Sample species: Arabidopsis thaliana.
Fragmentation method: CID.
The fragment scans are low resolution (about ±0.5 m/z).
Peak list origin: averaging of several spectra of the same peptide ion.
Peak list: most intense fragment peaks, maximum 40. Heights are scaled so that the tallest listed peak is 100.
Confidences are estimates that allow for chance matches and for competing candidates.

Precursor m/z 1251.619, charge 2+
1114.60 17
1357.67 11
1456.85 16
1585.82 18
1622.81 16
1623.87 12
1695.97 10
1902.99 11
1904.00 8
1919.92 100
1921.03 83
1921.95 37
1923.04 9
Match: [iTRAQ8plex]-FMPEAYAELVENC[Carbamidomethyl]NILER
Estimated probability: 60%
Assignments: 1622.81: y13, 1919.92: y16, 1114.60: b7, 1902.99: y16-NH3, 1623.87: y13 iso1, 1904.00: y16-NH3 iso1, 1921.03: y16 iso1